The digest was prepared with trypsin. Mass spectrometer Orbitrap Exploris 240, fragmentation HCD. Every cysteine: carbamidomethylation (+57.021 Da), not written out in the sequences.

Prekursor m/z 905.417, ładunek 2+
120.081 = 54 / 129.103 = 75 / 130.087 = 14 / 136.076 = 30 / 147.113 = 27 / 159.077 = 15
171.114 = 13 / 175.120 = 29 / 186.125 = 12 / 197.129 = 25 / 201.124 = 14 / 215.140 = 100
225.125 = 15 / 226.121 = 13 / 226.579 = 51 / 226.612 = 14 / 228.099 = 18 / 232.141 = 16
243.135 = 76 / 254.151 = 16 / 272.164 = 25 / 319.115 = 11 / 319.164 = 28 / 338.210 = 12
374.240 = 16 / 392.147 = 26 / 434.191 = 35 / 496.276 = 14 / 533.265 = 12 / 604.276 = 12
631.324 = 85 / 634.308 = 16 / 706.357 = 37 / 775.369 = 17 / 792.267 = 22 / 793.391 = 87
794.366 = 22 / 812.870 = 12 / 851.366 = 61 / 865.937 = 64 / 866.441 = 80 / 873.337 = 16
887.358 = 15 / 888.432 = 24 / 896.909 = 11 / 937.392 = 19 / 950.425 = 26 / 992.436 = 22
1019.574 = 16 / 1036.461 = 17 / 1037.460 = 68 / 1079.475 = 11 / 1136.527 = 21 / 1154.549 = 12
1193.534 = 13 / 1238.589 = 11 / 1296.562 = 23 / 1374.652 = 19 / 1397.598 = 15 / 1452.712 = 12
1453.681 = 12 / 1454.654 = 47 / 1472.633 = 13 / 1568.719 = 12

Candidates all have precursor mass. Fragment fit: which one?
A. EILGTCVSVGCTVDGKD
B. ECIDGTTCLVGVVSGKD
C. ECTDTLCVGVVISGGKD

Which one? A, EILGTCVSVGCTVDGKD.

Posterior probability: 99%
Marked peaks:
319.16 → y3 +GKD
434.19 → y4 +D
533.27 → y5 +V
634.31 → y6 +T
851.37 → y8 +GC
950.43 → y9 +V
1037.46 → y10 +S
1136.53 → y11 +V
1296.56 → y12 +C
1397.60 → y13 +T
1454.65 → y14 +G
243.14 → b2 +EI
775.37 → y15-H2O++
225.13 → b2-H2O
338.21 → b3-H2O
496.28 → b5-H2O
215.14 → a2
896.91 → precursor-NH3++
254.15 → internal LGT-H2O
272.16 → internal LGT